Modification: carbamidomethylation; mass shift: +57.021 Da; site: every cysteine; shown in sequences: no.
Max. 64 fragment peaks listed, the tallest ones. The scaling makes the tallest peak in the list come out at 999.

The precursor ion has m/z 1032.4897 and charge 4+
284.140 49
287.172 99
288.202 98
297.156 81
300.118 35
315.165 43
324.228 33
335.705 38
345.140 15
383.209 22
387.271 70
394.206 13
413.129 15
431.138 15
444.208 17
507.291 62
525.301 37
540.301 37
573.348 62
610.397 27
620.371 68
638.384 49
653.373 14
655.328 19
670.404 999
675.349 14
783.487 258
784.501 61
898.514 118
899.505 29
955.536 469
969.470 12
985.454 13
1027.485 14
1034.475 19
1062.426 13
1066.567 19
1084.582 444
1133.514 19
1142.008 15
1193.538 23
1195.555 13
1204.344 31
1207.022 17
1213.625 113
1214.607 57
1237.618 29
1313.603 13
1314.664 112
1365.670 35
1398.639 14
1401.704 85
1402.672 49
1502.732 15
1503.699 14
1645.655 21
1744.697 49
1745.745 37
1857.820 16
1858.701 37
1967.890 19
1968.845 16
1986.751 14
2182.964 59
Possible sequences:
1. GGSLPLITDDEESTADAHSWTVVDQTSTEEGDIPWVIR (prob. 90%)
PTMs: none
Elemental formula: C178H272N46O67
Theoretical neutral mass: 4125.9291 Da
Mass error: +0.1 ppm
Intensity explained: 82%
Source protein: K Homology domain-containing protein (SMACR_06322, A0A8S9A2Y0)
Position in protein: 1145-1182
Precursor neutral mass: 4125.930 Da
Termini: one end was not made by the enzyme
Order taken from the database: G1-L4, P5-L6, T8-V22, V23-Q25, I37-R38
Peak labels: 288.202 -> y(2); 387.271 -> y(3); 573.348 -> y(4); 670.404 -> y(5); 335.705 -> y(5)++; 783.487 -> y(6); 898.514 -> y(7); 955.536 -> y(8); 1084.582 -> y(9); 1213.625 -> y(10); 1314.664 -> y(11); 1401.704 -> y(12); 1502.732 -> y(13); 315.165 -> b(4); 525.301 -> b(6); 638.384 -> b(7); 1142.008 -> b(22)++; 653.373 -> y(5)-NH3; 1066.567 -> y(9)-H2O; 297.156 -> b(4)-H2O; 394.206 -> b(5)-H2O; 507.291 -> b(6)-H2O; 620.371 -> b(7)-H2O; 1398.639 -> b(27)-NH3++; 1967.890 -> b(37)-H2O++; 287.172 -> a(4); 284.140 -> int PW; 324.228 -> int LPL; 345.140 -> int DQT; 383.209 -> int PWV; 431.138 -> int EEGD; 444.208 -> int VDQT; 540.301 -> int PLITD; 655.328 -> int PLITDD

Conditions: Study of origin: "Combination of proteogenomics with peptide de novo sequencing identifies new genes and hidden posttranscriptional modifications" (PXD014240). Material from Sordaria macrospora was analysed. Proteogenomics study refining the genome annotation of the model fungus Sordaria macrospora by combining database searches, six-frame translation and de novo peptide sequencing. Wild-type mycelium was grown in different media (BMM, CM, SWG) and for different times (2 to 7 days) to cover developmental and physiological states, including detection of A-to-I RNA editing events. Recorded for this sample: strain: R19027 (wild type); genotype: wild type; genome: PRJNA391581; material: mycelium; time: 7 days; medium: BMM liquid medium; method: trypsin digestion, pH 8. Enzyme: trypsin.